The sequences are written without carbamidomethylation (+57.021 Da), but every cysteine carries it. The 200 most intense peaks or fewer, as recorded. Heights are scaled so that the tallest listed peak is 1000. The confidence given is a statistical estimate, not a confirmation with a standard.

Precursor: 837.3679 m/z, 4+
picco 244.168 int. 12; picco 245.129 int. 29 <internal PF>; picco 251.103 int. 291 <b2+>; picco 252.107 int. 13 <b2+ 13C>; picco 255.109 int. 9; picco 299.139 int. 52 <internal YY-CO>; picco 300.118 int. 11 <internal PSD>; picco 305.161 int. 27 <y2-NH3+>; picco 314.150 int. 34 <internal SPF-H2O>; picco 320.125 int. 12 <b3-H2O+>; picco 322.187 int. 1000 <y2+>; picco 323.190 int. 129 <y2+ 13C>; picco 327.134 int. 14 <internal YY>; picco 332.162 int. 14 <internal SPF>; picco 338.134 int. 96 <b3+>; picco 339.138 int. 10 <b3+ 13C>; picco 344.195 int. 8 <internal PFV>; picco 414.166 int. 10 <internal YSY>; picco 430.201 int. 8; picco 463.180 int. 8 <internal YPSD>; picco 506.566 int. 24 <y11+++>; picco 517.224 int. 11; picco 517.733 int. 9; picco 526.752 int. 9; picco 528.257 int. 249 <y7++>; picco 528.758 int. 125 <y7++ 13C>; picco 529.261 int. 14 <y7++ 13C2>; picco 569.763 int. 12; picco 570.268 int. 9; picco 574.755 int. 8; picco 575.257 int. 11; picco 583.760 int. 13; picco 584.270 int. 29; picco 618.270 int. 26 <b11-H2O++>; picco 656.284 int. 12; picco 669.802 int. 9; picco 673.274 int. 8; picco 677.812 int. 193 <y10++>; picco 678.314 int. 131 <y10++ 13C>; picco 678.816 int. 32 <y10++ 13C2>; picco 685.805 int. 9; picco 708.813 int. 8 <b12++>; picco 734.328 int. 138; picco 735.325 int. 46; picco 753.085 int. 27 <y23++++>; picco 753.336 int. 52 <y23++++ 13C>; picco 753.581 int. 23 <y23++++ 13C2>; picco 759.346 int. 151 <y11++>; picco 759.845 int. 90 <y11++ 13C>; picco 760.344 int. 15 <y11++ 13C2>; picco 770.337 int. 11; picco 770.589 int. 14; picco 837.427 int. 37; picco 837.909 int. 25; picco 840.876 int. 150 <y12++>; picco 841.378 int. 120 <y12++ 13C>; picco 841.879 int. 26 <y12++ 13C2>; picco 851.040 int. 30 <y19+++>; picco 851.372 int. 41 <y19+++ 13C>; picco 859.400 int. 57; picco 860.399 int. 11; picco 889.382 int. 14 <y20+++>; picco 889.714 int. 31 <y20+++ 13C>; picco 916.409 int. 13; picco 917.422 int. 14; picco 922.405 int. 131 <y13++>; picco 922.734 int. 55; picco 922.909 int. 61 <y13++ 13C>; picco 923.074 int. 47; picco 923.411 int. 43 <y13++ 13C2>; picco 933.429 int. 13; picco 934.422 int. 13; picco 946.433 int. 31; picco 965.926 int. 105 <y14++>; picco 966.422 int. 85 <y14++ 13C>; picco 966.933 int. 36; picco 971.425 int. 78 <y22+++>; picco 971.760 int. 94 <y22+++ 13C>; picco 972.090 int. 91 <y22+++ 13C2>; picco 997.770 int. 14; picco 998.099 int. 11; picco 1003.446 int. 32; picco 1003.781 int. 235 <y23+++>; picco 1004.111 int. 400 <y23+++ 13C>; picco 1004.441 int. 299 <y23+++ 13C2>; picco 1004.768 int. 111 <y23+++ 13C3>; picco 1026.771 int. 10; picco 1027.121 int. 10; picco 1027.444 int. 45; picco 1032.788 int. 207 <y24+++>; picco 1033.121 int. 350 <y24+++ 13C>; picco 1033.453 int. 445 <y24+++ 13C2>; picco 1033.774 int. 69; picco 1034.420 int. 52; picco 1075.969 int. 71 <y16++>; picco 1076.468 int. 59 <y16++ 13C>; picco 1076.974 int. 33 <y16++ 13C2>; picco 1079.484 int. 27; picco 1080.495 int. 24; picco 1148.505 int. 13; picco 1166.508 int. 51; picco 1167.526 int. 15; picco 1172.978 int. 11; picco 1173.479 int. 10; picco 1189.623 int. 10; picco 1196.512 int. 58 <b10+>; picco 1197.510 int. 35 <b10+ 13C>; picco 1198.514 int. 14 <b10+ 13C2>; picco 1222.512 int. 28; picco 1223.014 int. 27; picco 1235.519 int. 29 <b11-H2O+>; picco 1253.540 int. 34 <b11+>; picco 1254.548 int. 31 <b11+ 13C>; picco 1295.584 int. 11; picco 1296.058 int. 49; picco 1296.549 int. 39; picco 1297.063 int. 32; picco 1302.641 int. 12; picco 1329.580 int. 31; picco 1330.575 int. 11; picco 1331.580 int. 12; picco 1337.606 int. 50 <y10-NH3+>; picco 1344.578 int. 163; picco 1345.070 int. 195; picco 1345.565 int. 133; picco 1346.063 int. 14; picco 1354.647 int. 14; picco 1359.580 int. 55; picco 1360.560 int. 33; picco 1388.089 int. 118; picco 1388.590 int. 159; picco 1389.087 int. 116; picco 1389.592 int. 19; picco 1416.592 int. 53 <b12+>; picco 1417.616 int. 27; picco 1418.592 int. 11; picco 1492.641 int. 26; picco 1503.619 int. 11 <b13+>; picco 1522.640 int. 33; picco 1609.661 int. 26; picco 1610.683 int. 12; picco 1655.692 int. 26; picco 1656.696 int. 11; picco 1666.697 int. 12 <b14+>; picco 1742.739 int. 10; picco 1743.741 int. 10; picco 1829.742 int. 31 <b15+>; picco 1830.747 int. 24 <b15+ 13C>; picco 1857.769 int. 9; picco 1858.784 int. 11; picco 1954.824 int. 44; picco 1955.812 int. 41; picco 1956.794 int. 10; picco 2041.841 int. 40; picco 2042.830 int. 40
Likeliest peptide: SYSPFVDREDGYSYYYPSDWREFDFR
How sure: 99%
Alternatives: none close
Error: +3.3 ppm
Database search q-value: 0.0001
Stretches of unproven order: S1-Y2, F5-V6, R8-D10, P17-D19, W20-D24, F25-R26

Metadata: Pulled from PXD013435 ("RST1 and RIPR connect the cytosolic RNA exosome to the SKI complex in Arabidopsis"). In terms of species, the sample is from Arabidopsis thaliana. Experimental condition: strain: Col-0; material: flower buds. The digestion used trypsin. Instrument = Q Exactive.